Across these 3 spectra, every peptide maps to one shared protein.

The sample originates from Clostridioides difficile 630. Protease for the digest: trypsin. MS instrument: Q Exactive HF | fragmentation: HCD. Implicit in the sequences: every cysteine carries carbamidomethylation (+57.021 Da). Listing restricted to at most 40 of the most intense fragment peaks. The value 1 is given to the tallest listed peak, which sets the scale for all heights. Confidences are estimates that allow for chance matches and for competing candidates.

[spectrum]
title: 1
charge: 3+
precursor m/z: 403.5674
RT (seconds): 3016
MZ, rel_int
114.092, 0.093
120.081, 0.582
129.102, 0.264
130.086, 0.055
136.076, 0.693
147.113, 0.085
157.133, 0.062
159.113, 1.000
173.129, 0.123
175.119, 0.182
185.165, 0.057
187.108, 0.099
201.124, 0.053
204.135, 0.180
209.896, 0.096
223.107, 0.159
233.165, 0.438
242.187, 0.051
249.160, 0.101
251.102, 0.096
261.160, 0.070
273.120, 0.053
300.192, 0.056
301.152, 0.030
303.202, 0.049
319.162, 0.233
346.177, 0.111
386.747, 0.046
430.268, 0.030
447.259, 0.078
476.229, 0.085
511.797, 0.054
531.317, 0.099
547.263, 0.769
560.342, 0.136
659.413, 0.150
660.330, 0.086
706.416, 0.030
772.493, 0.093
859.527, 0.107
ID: SVYSLVLKDGK - 99%
Annotated peaks: a2 (159.113) | Y immonium (136.076) | y1-H2O (129.102) | y3 (319.162) | y2 (204.135) | internal YS-CO (223.107) | y6 (659.413) | y5 (560.342) | internal SL-CO (173.129) | y8 (859.527) | b2 (187.108) | internal YS (251.102) | y7 (772.493) | y1 (147.113) | y4 (447.259) | internal SLV (300.192) | y1-NH3 (130.086) | y9++ (511.797) | internal SL (201.124) | internal LK (242.187) | y7++ (386.747) | y3-H2O (301.152) | y8++ (430.268)

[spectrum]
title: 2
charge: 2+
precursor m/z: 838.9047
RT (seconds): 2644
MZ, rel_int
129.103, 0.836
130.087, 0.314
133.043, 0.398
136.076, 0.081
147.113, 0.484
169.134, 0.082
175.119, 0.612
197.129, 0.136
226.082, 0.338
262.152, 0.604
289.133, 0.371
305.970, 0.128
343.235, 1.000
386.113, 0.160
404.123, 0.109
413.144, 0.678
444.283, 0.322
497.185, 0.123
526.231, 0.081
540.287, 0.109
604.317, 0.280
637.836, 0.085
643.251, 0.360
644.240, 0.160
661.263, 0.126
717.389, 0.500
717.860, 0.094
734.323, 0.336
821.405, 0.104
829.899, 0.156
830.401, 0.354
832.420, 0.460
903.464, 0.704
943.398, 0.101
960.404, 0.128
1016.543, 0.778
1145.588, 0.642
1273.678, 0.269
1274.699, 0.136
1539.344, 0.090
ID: ENCKELADICTPVK - 99%
Annotated peaks: y3 (343.235) | y1-H2O (129.103) | y9 (1016.543) | y8 (903.464) | y10 (1145.588) | y6 (717.389) | y1 (147.113) | y7 (832.420) | C(cam) immonium (133.043) | internal CK (289.133) | b5-H2O (643.251) | prec-NH3++ (830.401) | b2-H2O (226.082) | y4 (444.283) | y1-NH3 (130.087) | y5 (604.317) | y11 (1273.678) | b3-H2O (386.113) | b5-NH3 (644.240) | prec-H2O++ (829.899) | internal PV (197.129) | b8 (960.404) | b5 (661.263) | b3 (404.123) | b8-NH3 (943.398) | internal PV-CO (169.134)

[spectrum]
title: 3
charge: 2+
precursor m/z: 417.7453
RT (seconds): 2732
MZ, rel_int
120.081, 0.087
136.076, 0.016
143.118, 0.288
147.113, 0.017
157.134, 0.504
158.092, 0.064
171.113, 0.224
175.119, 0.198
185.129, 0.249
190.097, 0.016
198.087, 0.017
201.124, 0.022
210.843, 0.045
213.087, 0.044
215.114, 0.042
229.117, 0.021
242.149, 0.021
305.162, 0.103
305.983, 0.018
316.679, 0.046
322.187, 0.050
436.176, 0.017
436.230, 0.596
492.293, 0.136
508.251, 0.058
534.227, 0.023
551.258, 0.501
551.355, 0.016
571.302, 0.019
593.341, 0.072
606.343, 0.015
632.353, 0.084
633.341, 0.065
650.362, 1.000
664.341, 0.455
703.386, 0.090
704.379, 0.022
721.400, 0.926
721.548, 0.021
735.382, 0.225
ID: IAGTGIFR - 99%
Annotated peaks: y6 (650.362) | y7 (721.400) | a2 (157.134) | internal GI-CO (143.118) | b2 (185.129) | internal GI (171.113) | y1 (175.119) | y4 (492.293) | y2-NH3 (305.162) | y7-H2O (703.386) | F immonium (120.081) | y6-H2O (632.353) | y5 (593.341) | y6-NH3 (633.341) | y1-NH3 (158.092) | y2 (322.187) | y6-H2O++ (316.679) | y7-NH3 (704.379) | b3 (242.149)

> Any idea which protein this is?
Fis family transcriptional regulator (BN1095_340190, A0A031WGU9).

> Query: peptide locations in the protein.
IAGTGIFR (35-42), SVYSLVLKDGK (53-63), ENCKELADICTPVK (82-95).

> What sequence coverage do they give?
In residues: 33 of 197, or 17%.